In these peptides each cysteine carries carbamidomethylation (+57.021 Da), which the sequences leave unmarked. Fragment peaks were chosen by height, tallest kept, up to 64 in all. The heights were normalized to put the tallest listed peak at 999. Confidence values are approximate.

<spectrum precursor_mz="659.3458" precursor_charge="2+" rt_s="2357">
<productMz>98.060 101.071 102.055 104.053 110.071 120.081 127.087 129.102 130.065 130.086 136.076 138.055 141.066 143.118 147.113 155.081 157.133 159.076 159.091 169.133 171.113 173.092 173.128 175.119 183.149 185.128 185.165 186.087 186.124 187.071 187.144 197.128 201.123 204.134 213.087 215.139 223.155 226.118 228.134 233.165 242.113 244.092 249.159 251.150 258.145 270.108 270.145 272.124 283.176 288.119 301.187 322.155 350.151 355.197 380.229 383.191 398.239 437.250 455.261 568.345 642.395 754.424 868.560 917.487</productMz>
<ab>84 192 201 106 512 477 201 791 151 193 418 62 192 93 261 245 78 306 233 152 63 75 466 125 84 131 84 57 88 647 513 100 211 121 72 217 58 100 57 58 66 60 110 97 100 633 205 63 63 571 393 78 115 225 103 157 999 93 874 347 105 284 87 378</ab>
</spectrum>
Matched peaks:
y1 147.11
y2 204.13
y3 301.19
y4 398.24
y5 455.26
y6 568.35
y7 754.42
y8 917.49
b2 187.07
b3 288.12
y1-H2O 129.10
y1-NH3 130.09
y2-H2O 186.12
y3-H2O 283.18
y4-H2O 380.23
b3-H2O 270.11
b4-H2O 383.19
a2 159.08
GP-CO internal 127.09
LG-CO internal 143.12
GP internal 155.08
LG internal 171.11
TI-CO internal 187.14
TI-H2O internal 197.13
TI internal 215.14
YW-CO internal 322.16
YW internal 350.15
imm E 102.06
imm Y 136.08
imm W 159.09
Candidate: GETIYWLGPPGK
Confidence: high
Competing matches: none
Formula: C63H92N14O17
Error: +0.4 ppm
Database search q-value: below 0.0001
From protein: 5'-nucleotidase SurE (surE, B6EKL3)
Protein positions: 196-207
Organism: Aliivibrio salmonicida
Neutral mass: 1316.677 Da

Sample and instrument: Taxonomy: Aliivibrio salmonicida LFI1238. Sample details: strain: LFI1238; medium: minimal medium with 1% beta-chitin as sole carbon source; time: mid-exponential phase. Peptides were produced with trypsin as the protease. Spectra were recorded on Q Exactive using HCD fragmentation.